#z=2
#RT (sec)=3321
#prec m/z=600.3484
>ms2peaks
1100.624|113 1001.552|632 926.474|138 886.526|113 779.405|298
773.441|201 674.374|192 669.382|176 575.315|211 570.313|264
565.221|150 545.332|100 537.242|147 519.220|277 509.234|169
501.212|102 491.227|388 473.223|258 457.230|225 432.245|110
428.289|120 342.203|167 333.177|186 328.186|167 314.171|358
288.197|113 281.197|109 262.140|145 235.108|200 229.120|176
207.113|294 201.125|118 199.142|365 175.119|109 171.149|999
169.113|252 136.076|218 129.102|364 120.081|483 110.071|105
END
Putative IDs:
* VVDLVELVAKN(+0.98) | near certain
Modifications: deamidation on N11; Molecular formula: C54H94N12O18; Precursor mass error: +1.1 ppm; Matched intensity: 44%; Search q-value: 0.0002; Measured neutral mass: 1198.682 Da; Order taken from the database: K10-N11
Explained peaks: 171.15 = a2, 199.14 = b2, 262.14 = y2, 314.17 = b3, 328.19 = int(VDL), 333.18 = y3, 342.20 = int(LVE), 432.25 = y4, 457.23 = int(DLVE), 545.33 = y5, 674.37 = y6, 773.44 = y7, 886.53 = y8, 1001.55 = y9, 1100.62 = y10

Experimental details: Proteolytic enzyme: trypsin.